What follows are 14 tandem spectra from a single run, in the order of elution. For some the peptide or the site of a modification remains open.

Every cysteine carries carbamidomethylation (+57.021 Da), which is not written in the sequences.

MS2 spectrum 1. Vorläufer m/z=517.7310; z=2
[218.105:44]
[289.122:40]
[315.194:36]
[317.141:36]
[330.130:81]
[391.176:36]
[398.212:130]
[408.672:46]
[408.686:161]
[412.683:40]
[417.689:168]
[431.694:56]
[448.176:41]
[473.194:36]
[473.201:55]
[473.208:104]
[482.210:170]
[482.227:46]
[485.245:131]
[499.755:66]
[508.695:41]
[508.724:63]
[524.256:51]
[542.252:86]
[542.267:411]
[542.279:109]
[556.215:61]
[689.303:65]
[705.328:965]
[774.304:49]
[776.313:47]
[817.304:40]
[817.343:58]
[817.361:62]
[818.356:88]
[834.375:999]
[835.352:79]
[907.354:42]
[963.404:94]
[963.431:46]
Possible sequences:
- AEEYGSHNK (0.99)
Precursor error: +0.9 ppm
Neutral mass: 1033.447 Da
Fragment annotation: 834.375 [y7], 705.328 [y6], 542.267 [y5], 482.210 [y8++], 417.689 [y7++], 408.686 [y7-H2O++], 485.245 [y4], 398.212 [y3], 473.208 [y8-H2O++], 963.404 [y8], 330.130 [b3], 508.724 [precursor-H2O++], 817.343 [y7-NH3], 524.256 [y5-H2O], 774.304 [b7]

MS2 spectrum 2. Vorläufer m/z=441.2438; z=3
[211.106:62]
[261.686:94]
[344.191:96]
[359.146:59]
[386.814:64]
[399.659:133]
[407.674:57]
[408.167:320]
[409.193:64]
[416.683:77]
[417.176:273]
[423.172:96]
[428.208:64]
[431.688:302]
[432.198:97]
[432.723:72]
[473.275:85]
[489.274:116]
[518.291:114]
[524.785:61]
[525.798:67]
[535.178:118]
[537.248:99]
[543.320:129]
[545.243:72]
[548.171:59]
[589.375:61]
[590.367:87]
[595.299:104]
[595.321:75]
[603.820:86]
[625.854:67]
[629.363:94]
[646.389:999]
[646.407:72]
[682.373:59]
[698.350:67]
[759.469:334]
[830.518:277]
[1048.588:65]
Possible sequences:
- ATTAM[Oxidation]AIGSNIKK (0.99)
Precursor error: +1.8 ppm
Neutral mass: 1320.710 Da
Fragment annotation: 646.389 [y6], 759.469 [y7], 830.518 [y8], 489.274 [y9++], 629.363 [y6-NH3], 545.243 [b6-H2O], 625.854 [y12++], 1048.588 [y10], 524.785 [y10++], 589.375 [y5]

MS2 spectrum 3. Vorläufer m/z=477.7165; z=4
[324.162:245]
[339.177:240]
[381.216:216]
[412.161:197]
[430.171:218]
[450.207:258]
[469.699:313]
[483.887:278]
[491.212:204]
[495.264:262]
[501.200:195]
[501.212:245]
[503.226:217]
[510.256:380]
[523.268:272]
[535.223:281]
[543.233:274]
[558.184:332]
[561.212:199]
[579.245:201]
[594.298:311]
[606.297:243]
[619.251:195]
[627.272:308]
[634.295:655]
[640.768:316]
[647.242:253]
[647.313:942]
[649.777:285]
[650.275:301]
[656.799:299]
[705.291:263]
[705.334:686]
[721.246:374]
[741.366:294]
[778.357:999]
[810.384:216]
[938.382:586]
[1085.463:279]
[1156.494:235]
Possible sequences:
- TQATGHGVAFCMHEYAK (0.99)
Precursor error: -4.5 ppm
Neutral mass: 1906.837 Da
Fragment annotation: 778.357 [y6], 647.313 [y5], 938.382 [y7], 510.256 [y4], 558.184 [int(CMHE)], 469.699 [y7++], 656.799 [y11++], 1085.463 [y8], 483.887 [y12+++], 543.233 [y8++], 324.162 [y5++], 501.212 [int(HEYA)], 1156.494 [y9], 430.171 [int(HEY)], 381.216 [y3], 579.245 [b6-NH3], 561.212 [int(MHEY)], 412.161 [int(HEY-H2O)]

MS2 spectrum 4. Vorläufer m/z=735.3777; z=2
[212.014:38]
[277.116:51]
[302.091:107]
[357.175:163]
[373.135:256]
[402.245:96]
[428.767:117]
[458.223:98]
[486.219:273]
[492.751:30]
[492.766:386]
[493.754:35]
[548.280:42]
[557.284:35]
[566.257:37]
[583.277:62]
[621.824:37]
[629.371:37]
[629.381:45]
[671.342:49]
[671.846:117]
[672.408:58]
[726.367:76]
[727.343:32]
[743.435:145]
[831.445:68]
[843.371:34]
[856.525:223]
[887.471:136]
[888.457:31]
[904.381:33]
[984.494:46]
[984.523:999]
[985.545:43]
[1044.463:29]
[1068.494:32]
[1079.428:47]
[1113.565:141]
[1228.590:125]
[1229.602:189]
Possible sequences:
- GAIDEPGSNNIINR (0.99)
Precursor error: +9.4 ppm
Neutral mass: 1468.741 Da
Fragment annotation: 984.523 [y9], 492.766 [y9++], 486.219 [b5], 1229.602 [y11 13C], 357.175 [b4], 1113.565 [y10], 887.471 [y8], 1228.590 [y11], 458.223 [a5], 402.245 [y3], 726.367 [precursor-H2O++], 583.277 [b6], 671.342 [y12++], 548.280 [y10-H2O++], 629.371 [y5], 557.284 [y10++], 1068.494 [b11]

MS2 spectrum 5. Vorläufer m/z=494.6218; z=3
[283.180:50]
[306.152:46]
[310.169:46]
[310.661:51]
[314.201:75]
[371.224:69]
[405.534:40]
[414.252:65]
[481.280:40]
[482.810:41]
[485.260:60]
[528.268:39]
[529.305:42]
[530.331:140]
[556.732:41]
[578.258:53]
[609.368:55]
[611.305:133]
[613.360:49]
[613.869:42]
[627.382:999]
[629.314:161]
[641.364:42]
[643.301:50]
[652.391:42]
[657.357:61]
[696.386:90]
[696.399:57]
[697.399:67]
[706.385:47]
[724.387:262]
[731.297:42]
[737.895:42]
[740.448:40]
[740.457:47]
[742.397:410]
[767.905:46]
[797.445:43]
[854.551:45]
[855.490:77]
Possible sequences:
- EKLEEILPTGPKK (0.90)
Precursor error: -4.4 ppm
Neutral mass: 1480.844 Da
Fragment annotation: 627.382 [y6], 742.397 [b6], 724.387 [b6-H2O], 629.314 [b5], 530.331 [y5], 611.305 [b5-H2O], 855.490 [b7], 371.224 [b3], 485.260 [int(LEEI)], 609.368 [y6-H2O], 740.457 [y7], 306.152 [b5-H2O++]

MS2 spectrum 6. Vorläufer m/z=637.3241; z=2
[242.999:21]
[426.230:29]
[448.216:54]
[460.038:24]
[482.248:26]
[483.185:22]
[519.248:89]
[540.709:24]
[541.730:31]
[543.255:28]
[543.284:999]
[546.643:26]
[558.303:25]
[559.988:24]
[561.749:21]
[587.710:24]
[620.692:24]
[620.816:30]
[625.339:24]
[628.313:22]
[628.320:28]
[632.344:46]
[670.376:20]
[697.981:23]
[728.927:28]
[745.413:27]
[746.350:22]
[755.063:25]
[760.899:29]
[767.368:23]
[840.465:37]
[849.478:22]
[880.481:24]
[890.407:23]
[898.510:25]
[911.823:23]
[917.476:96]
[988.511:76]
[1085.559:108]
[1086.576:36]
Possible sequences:
- STPAGDILAEGSR (0.99)
Precursor error: +2.1 ppm
Neutral mass: 1272.634 Da
Fragment annotation: 543.284 [y11++], 1085.559 [y11], 917.476 [y9], 519.248 [y5], 988.511 [y10], 448.216 [y4], 632.344 [y6], 628.320 [precursor-H2O++], 745.413 [y7]

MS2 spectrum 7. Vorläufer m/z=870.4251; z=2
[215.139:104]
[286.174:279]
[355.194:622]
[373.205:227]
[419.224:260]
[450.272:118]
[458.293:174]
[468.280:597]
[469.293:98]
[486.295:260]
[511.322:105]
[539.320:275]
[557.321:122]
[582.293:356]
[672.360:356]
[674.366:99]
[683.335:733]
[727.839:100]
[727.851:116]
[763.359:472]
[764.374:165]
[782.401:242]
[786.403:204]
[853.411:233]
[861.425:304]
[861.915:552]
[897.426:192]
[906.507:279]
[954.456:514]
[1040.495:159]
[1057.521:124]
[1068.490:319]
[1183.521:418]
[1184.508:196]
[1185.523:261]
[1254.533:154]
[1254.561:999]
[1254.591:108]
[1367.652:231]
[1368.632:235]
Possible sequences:
- TLASIADNGDVTYNGTK (0.99)
Precursor error: -1.0 ppm
Neutral mass: 1738.836 Da
Fragment annotation: 1254.561 [y12], 683.335 [y6], 355.194 [b4-H2O], 468.280 [b5-H2O], 861.915 [precursor-NH3++], 954.456 [y9], 763.359 [y15++], 1183.521 [y11], 672.360 [b7], 582.293 [y5], 1068.490 [y10], 861.425 [precursor-H2O++], 286.174 [b3], 539.320 [b6-H2O], 419.224 [y4], 486.295 [b5], 782.401 [y7], 1367.652 [y13], 373.205 [b4], 786.403 [b8], 897.426 [y8], 458.293 [a5], 1040.495 [b11-NH3], 1057.521 [b11], 557.321 [b6], 215.139 [b2], 727.839 [y14++]

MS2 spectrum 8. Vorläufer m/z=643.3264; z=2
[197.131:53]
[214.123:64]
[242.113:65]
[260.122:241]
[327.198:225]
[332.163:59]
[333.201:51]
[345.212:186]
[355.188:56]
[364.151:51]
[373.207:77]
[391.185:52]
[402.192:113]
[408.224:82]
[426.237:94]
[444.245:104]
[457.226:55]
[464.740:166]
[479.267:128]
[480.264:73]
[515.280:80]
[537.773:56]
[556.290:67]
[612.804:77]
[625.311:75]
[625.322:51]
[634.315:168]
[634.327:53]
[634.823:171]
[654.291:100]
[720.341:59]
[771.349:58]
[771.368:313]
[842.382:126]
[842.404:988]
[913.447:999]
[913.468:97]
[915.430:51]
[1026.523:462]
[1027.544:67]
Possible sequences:
- TGTIAAEYFANK (0.90)
Precursor error: +2.5 ppm
Neutral mass: 1284.638 Da
Fragment annotation: 913.447 [y8], 842.404 [y7], 1026.523 [y9], 771.368 [y6], 260.122 [b3], 345.212 [a4], 634.823 [precursor-NH3++], 634.315 [precursor-H2O++], 479.267 [y4], 444.245 [b5], 426.237 [b5-H2O], 515.280 [b6], 373.207 [b4], 242.113 [b3-H2O], 457.226 [y8++], 364.151 [int(AEY)]

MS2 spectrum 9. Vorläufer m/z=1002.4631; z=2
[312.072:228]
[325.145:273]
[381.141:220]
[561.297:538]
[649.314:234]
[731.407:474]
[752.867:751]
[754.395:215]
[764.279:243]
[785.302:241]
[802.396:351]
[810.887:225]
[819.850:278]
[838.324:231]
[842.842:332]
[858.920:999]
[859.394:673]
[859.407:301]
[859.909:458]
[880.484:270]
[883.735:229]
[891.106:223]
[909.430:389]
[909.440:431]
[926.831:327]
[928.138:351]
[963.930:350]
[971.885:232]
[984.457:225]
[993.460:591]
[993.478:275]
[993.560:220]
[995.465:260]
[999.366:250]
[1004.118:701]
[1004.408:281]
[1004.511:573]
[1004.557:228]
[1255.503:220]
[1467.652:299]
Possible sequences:
- GETPDPM[Oxidation]DEATLAVSAAQGK (0.90)
Precursor error: -1.8 ppm
Neutral mass: 2002.912 Da
Fragment annotation: 752.867 [y15++], 993.460 [precursor-H2O++], 561.297 [y6], 731.407 [y8], 909.430 [y18++], 1255.503 [b12-H2O]

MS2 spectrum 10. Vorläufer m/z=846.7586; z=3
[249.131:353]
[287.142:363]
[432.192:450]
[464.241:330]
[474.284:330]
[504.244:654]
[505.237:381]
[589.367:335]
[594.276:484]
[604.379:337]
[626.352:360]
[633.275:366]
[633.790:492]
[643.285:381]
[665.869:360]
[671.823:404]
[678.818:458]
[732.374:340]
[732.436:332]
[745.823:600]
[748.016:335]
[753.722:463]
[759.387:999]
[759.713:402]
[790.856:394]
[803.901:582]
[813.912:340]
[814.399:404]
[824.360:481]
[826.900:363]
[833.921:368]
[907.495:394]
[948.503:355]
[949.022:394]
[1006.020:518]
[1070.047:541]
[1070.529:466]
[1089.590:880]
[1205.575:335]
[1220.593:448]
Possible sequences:
- VYHENGVHAEELAEDLQTSIRK (0.90)
Precursor error: +1.2 ppm
Neutral mass: 2537.254 Da
Fragment annotation: 759.387 [y20+++], 1089.590 [y9], 504.244 [b9++], 1070.047 [y19++], 643.285 [b5], 633.275 [b11++], 948.503 [y17++], 604.379 [y5], 732.436 [y6]

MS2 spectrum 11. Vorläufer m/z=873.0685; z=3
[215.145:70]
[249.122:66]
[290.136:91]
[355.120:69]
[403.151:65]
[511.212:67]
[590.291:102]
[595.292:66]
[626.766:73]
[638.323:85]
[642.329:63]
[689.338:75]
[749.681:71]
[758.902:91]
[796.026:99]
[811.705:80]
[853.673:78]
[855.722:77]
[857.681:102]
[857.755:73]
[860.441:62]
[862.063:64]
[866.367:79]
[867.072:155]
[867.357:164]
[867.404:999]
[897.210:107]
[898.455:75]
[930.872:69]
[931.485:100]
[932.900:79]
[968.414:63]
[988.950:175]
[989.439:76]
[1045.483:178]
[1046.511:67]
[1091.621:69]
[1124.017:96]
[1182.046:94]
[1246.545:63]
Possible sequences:
- QGADGVIIGACHLGDCHYVEGNFK (0.60)
- anything else (0.40)
Neutral mass: 2616.184 Da
Fragment annotation: 867.404 [precursor-NH3+++], 1045.483 [y18++], 988.950 [y17++], 867.072 [precursor-H2O+++], 590.291 [b12++], 638.323 [b13-NH3++], 355.120 [b4-NH3], 511.212 [b6-NH3]

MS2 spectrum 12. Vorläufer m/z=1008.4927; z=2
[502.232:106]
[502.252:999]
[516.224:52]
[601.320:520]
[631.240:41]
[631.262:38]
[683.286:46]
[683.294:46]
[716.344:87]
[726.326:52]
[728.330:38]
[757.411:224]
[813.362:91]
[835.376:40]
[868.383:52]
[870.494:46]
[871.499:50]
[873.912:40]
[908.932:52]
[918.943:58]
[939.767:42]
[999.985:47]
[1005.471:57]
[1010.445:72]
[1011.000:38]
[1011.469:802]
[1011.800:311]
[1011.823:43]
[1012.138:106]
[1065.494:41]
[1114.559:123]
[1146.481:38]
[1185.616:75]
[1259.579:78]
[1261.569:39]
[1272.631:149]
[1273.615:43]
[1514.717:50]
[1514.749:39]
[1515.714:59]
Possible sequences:
- TVAEDDLSAEDLGVVPEEK (0.99)
Precursor error: +6.2 ppm
Neutral mass: 2014.971 Da
Fragment annotation: 502.252 [y4], 601.320 [y5], 757.411 [y7], 1272.631 [y12], 1114.559 [y10], 813.362 [b8-H2O], 1259.579 [b12], 1185.616 [y11], 1515.714 [b15 13C], 726.326 [b7-H2O], 516.224 [b5], 871.499 [y8 13C], 1514.717 [b15], 999.985 [precursor-NH3++], 870.494 [y8], 631.262 [b6], 1146.481 [b11]

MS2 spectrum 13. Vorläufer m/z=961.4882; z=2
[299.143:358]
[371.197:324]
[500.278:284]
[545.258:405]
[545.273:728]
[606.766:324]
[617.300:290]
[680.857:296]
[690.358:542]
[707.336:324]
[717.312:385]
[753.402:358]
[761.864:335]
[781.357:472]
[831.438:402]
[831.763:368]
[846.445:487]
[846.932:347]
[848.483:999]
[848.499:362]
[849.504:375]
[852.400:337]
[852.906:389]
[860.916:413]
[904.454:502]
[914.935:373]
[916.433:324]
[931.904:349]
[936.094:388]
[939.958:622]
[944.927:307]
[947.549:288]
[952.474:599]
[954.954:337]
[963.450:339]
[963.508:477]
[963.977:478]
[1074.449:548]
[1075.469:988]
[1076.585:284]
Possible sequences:
- TEWKGDEEVPFAATLTK (0.99)
Precursor error: +7.8 ppm
Neutral mass: 1920.962 Da
Fragment annotation: 848.483 [y8], 545.273 [b4], 952.474 [precursor-H2O++], 1074.449 [b9], 846.445 [y15++], 781.357 [b14++], 717.312 [b6], 753.402 [y14++], 947.549 [y9], 1076.585 [y10]

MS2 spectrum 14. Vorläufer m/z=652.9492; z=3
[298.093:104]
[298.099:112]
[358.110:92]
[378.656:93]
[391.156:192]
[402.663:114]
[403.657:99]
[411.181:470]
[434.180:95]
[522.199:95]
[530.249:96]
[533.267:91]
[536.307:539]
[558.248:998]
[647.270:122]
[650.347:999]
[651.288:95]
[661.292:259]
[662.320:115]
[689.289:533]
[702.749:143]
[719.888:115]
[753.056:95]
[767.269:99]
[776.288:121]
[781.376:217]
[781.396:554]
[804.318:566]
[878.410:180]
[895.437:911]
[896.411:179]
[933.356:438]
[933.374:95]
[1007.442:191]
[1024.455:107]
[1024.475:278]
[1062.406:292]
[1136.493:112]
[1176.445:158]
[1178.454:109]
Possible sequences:
- CHIFMDEENMNEFIK (0.99)
Precursor error: +2.1 ppm
Neutral mass: 1955.826 Da
Fragment annotation: 650.347 [y5], 558.248 [b4], 895.437 [y7], 804.318 [b6], 781.396 [y6], 536.307 [y4], 689.289 [b5], 411.181 [b3], 933.356 [b7], 1062.406 [b8], 1024.475 [y8], 661.292 [a5], 1007.442 [y8-NH3], 878.410 [y7-NH3], 1176.445 [b9], 702.749 [b11-NH3++], 647.270 [precursor-NH3+++], 402.663 [b6++], 298.099 [b2], 1136.493 [y9-NH3], 767.269 [b12-NH3++], 522.199 [int(MNEF)]

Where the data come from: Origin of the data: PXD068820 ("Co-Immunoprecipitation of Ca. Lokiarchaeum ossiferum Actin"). Source species: Candidatus Lokiarchaeum ossiferum. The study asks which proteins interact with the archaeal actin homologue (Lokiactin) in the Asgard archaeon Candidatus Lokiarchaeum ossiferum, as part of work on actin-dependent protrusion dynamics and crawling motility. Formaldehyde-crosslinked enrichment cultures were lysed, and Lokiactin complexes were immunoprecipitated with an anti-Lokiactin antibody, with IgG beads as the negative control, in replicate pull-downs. Conditions of this sample: material: formaldehyde-crosslinked cell lysate; treatment: anti-Lokiactin antibody pull-down; extract: immunoprecipitation, on-bead digest. The digesting enzyme was trypsin. Measured on timsTOF HT.